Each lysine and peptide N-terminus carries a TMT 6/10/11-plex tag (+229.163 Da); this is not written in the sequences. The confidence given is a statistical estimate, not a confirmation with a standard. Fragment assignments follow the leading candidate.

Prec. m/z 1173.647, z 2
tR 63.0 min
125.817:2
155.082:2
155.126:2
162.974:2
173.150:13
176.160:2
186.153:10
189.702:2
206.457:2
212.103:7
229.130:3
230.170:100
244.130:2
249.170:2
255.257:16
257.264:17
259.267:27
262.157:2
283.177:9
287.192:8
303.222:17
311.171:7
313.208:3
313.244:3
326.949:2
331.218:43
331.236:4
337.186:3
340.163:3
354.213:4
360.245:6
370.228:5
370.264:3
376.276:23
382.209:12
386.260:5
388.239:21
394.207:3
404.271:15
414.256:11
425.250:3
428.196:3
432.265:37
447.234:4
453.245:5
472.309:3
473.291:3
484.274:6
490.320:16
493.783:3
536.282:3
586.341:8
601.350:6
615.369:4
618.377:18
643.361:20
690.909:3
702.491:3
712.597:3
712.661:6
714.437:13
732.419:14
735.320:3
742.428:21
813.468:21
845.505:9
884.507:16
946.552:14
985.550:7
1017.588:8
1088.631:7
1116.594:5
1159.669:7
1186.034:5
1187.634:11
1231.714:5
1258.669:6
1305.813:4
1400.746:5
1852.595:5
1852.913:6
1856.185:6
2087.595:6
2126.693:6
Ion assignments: 376.276 y1 +K, 490.320 y2 +N, 618.377 y3 +Q, 732.419 y4 +N, 845.505 y5 +L, 946.552 y6 +T, 1017.588 y7 +A, 1088.631 y8 +A, 1159.669 y9 +A, 331.218 b1 +T, 432.265 b2 +T, 586.341 b4 +PG, 643.361 b5 +G, 742.428 b6 +V, 813.468 b7 +A, 884.507 b8 +A, 985.550 b9 +T, 1116.594 b10 +M, 1187.634 b11 +A, 1258.669 b12 +A, 1400.746 b14 +AA, 472.309 y2-H2O, 473.291 y2-NH3, 601.350 y3-NH3, 414.256 b2-H2O, 303.222 a1, 404.271 a2, 615.369 a5, 714.437 a6, 155.082 int(PG), 212.103 int(PGG), 244.130 int(AAT), 311.171 int(PGGV), 382.209 int(PGGVA), 453.245 int(PGGVAA), 230.170 tag ion
Interpretation: TTPGGVAATMAAAATLNQNK
Confidence: high, 99%
Molecular formula: C94[13C]8H174N26[15N]2O32S
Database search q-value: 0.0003
Precursor neutral mass: 2345.279 Da
Order not shown by the fragments: P3-G4

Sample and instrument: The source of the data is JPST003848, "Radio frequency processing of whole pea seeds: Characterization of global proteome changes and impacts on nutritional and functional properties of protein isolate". Material from Lathyrus oleraceus subsp. oleraceus was analysed. The sample: material: seed protein isolate. Proteins were digested with trypsin. The spectra were recorded on Q Exactive.